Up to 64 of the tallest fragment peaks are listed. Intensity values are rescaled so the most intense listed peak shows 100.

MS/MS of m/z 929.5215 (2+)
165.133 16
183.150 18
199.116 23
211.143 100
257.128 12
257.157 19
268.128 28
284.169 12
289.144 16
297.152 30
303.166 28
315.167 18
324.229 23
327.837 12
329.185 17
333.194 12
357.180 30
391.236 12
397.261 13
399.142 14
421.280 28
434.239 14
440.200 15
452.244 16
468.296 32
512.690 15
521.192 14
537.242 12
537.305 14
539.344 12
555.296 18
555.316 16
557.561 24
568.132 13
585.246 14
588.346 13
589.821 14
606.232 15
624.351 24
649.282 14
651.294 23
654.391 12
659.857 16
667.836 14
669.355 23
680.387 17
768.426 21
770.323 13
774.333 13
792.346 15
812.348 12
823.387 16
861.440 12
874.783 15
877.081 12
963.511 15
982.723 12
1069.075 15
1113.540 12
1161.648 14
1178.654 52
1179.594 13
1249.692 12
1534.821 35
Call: IPLPTSAPVAEQVSALHK (0.99)
Mods: none
Elemental formula: C84H140N22O25
Monoisotopic mass: 1857.0360 Da
Explained intensity: 37%
Bond coverage: 10 of 17
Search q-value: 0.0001
Measured neutral mass: 1857.028 Da
Stretches of unproven order: I1-P2, T5-S6, P8-Q12, H17-K18
Peaks accounted for: 183.150 is a2 | 211.143 is b2 | 284.169 is y2 | 315.167 is int. QVS | 324.229 is b3 | 397.261 is y3 | 421.280 is b4 | 468.296 is y4 | 537.305 is y5-H2O | 555.316 is y5 | 589.821 is y11++ | 654.391 is y6 | 659.857 is y13-H2O++ | 680.387 is b7 | 1161.648 is y11-NH3 | 1178.654 is y11 | 1249.692 is y12 | 1534.821 is y15

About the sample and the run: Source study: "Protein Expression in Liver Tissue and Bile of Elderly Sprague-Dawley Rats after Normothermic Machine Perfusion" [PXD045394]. Biological source: Rattus norvegicus. Sample conditions: strain: Sprague-Dawley; material: liver tissue. The protein sample was treated with trypsin for digestion. The experiment used impact II as its mass spectrometer.